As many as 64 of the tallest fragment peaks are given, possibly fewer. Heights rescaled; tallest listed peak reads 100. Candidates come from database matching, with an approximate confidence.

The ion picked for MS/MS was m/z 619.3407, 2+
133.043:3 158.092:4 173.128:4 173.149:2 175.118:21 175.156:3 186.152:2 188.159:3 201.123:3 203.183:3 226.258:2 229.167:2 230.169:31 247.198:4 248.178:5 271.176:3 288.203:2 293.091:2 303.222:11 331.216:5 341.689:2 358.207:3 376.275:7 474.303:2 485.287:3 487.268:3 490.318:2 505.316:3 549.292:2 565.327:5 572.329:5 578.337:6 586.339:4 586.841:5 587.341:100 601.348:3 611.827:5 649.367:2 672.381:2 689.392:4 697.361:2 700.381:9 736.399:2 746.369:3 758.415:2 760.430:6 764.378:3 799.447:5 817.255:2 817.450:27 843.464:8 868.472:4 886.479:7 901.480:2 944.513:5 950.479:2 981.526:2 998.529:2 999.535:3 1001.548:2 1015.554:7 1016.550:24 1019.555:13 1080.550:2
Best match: [+229.1629]-TM[+15.9949]ASQVSIR (confident, 99%)
Modified residues: a TMT 6/10/11-plex tag on the N-terminus and oxidation on M2; Formula: C48[13C]4H93N14[15N]O17S; Calculated monoisotopic mass: 1236.6699 Da; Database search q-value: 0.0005; Protein match: Large ribosomal subunit protein mL45 (MRPL45, Q9BRJ2); Protein positions: 115-123; Organism: Homo sapiens; Neutral mass: 1236.667 Da
Fragment ions: {"y1": 175.118, "y2": 288.203, "y4": 474.303, "y6": 689.392, "y7": 760.430, "b1": 331.216, "b3": 549.292, "b5": 764.378, "b7": 950.479, "y1-NH3": 158.092, "y2-NH3": 271.176, "y3-NH3": 358.207, "y8-CH4SO": 843.464, "b3-CH4SO": 485.287, "b5-CH4SO": 700.381, "b5-H2O": 746.369, "b6-CH4SO": 799.447, "b7-CH4SO": 886.479, "a1": 303.222, "parent-CH4SO 2+": 587.341, "tag ion": 230.169}

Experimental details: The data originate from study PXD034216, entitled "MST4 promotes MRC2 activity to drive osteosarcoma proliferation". The sample was sourced from Homo sapiens. Recorded for this sample: strain: SaOS-2; material: osteosarcoma cells; tmt mix: MST4 overexpression and empty vector control, three replicates each. Proteins were digested with trypsin. The measurements used Orbitrap Fusion as the mass spectrometer and HCD for fragmentation.